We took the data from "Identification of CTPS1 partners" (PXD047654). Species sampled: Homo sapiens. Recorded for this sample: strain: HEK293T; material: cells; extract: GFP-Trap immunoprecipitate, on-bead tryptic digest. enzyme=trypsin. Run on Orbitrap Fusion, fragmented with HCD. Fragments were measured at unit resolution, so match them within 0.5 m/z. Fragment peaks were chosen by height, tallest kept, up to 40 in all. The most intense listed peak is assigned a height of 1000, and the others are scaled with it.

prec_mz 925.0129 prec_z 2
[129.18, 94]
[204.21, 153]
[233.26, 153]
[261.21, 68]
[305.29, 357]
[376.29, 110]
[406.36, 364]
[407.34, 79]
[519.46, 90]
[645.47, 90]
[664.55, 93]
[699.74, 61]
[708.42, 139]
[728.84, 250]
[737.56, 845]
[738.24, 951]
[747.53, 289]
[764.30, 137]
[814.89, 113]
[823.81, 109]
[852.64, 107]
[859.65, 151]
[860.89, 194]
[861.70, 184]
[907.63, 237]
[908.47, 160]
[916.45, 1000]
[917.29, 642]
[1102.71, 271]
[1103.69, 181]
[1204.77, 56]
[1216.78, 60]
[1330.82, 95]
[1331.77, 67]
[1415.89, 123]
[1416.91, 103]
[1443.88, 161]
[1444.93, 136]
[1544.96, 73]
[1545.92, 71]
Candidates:
1) FLDIRLTKDNNLTTGK (prob. 99%)
Mods: none
Chemical formula: C81H137N23O26
Calculated monoisotopic mass: 1848.0105 Da
Residues whose order the peaks leave open: F1-L2, I4-R5, L6-T7, K8-D9, G15-K16
Peaks accounted for:
[129.18, 94] [y1-H2O]
[204.21, 153] [y2]
[233.26, 153] [a2]
[261.21, 68] [b2]
[305.29, 357] [y3]
[376.29, 110] [b3]
[406.36, 364] [y4]
[407.34, 79] [y4 isotope]
[519.46, 90] [y5]
[645.47, 90] [b5]
[664.55, 93] [?]
[699.74, 61] [?]
[708.42, 139] [?]
[728.84, 250] [?]
[737.56, 845] [y13^2]
[738.24, 951] [?]
[747.53, 289] [y7]
[764.30, 137] [?]
[814.89, 113] [?]
[823.81, 109] [b14^2]
[852.64, 107] [?]
[859.65, 151] [b7]
[860.89, 194] [?]
[861.70, 184] [?]
[907.63, 237] [?]
[908.47, 160] [?]
[916.45, 1000] [parent-H2O^2]
[917.29, 642] [?]
[1102.71, 271] [b9]
[1103.69, 181] [b9 isotope]
[1204.77, 56] [y11]
[1216.78, 60] [b10]
[1330.82, 95] [b11]
[1331.77, 67] [b11 isotope]
[1415.89, 123] [a12]
[1416.91, 103] [?]
[1443.88, 161] [b12]
[1444.93, 136] [b12 isotope]
[1544.96, 73] [b13]
[1545.92, 71] [b13 isotope]